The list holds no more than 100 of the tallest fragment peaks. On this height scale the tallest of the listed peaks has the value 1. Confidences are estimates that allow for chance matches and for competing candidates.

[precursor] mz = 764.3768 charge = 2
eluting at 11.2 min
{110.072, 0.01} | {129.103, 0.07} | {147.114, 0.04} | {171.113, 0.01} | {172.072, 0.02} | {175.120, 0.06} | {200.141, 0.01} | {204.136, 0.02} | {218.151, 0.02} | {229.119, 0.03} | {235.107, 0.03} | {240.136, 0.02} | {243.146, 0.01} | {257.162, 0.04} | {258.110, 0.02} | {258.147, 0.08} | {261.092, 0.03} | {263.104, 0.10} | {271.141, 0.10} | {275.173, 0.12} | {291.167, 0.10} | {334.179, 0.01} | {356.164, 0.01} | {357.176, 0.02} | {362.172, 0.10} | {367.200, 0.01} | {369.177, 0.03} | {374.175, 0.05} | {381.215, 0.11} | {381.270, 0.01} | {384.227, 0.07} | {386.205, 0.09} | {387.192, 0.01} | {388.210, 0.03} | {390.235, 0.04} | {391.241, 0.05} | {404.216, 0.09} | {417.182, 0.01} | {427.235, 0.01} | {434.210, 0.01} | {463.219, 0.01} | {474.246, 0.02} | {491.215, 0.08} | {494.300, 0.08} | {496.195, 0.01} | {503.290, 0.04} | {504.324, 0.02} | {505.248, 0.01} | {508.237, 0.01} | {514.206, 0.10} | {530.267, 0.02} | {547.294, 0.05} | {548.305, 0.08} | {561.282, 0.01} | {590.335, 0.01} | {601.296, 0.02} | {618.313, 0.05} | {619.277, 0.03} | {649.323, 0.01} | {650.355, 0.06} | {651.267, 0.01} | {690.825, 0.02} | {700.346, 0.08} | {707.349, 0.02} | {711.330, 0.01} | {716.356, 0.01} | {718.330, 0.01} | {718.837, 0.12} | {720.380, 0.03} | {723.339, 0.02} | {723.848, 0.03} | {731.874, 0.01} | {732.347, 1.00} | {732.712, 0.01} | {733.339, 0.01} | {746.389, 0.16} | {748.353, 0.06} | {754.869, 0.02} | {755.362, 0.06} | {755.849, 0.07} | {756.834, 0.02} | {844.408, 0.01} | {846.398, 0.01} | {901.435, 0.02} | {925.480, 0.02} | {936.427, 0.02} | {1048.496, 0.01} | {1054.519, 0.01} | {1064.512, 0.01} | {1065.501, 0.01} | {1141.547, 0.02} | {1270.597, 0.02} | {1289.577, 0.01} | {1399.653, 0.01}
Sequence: KEESESSYSVVQR
Certainty: probable, 90%
Could also be: nothing close
Formula: C63H102N18O26; Share of listed intensity explained: 10%; Backbone bonds with an ion: 6 of 12; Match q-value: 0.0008; Protein match: Multidrug resistance protein, putative (DVU_0061, Q72G02); Protein positions: 635-647; Species: Nitratidesulfovibrio vulgaris; Precursor neutral mass: 1526.739 Da
Peak assignments: 175.120 y1; 925.480 y8; 1054.519 y9; 1141.547 y10; 1270.597 y11; 1399.653 y12; 258.147 b2; 387.192 b3; 367.200 y6-H2O^2+; 240.136 b2-H2O; 369.177 b3-H2O; 755.362 p-H2O^2+; 755.849 p-NH3^2+

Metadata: Species listed for the study: Nitratidesulfovibrio vulgaris str. Hildenborough and Methanococcus maripaludis S2. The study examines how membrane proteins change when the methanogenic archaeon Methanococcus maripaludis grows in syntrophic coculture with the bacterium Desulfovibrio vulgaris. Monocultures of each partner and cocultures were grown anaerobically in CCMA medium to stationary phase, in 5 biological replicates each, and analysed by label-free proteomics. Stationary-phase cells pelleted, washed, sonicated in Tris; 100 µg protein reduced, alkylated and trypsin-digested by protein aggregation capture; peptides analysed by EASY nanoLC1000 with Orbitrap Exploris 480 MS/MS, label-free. Conditions of this sample: material: whole cells; medium: CCMA medium, anaerobic, 37 °C; time: stationary phase. For digestion, trypsin was used. Instrument: Orbitrap Exploris 480 (fragmentation by HCD).